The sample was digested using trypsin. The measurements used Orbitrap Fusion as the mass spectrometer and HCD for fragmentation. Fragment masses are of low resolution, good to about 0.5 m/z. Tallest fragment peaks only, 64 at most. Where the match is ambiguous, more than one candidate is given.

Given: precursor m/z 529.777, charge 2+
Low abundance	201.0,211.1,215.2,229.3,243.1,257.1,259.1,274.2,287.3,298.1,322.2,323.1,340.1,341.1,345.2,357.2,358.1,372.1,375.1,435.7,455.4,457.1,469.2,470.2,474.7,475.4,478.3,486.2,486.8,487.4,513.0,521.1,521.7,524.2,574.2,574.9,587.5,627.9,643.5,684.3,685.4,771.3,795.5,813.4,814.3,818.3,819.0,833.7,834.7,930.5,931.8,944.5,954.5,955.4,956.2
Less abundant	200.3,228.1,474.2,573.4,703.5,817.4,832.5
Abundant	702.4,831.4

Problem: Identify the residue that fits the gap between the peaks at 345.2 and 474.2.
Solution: The residue mass of glutamate (E) is 129.0, which matches the gap of 129.0.

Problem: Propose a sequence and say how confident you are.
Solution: NLEEVEAVR (0.99)

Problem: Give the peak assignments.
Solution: 831.4 -> y7; 702.4 -> y6; 832.5 -> y7+i; 703.5 -> y6+i; 228.1 -> b2; 573.4 -> y5; 474.2 -> y4; 345.2 -> y3; 813.4 -> y7-H2O; 574.2 -> y5+i; 357.2 -> b3; 211.1 -> b2-NH3; 684.3 -> y6-H2O; 340.1 -> b3-NH3; 274.2 -> y2; 358.1 -> b3+i; 469.2 -> b4-NH3; 457.1 -> y4-NH3; 486.2 -> b4; 944.5 -> y8; 287.3 -> y5²⁺